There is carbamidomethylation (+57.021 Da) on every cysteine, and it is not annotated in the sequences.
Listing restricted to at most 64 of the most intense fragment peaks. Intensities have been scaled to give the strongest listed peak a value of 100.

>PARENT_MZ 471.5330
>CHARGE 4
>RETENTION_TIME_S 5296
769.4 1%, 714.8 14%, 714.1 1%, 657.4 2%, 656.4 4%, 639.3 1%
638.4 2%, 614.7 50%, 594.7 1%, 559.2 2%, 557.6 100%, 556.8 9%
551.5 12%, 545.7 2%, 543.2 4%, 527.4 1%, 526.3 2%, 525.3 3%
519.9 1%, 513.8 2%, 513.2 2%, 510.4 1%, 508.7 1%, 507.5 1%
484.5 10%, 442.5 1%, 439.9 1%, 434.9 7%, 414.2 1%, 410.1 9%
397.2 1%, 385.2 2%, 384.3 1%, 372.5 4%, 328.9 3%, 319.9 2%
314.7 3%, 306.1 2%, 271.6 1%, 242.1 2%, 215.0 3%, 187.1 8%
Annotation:
y8^2: 434.9
y9^2 +V: 484.5
y10^2 +F: 557.6
y10^3: 372.5
y11^2 +L: 614.7
y11^3: 410.1
y13^2 +SI: 714.8
b2 +TI: 215.0
b5 +LQS: 543.2
b6 +I: 656.4
b5-H2O: 525.3
a2: 187.1
y15-NH3^3 or y15-H2O^3: 551.5
b6 isotope: 657.4
ID: TILQSILFVTGNKHKLA
Estimated probability: 99%
Modifications: none | Chemical formula: C87H147N23O23 | Calculated mass: 1882.1040 Da | Precursor error: -0.6 ppm | Share of listed intensity explained: 82% | Source protein: Inosine triphosphate pyrophosphatase (SPCC830.10, Q9UU89) | Taxon: Schizosaccharomyces pombe | Residues the ladder does not order: T1-I2, L3-Q4, T10-A17

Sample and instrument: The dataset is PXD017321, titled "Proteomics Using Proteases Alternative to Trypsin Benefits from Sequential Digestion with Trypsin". Organism(s): Schizosaccharomyces pombe OY26. Sample conditions: strain: oy26; material: whole cell lysate; extract: in-gel digest with AspN. Digestion enzyme: Asp-N. For these measurements the instrument was LTQ Orbitrap Elite and fragmentation was done by CID. Expect fragment mass errors of up to 0.5 m/z.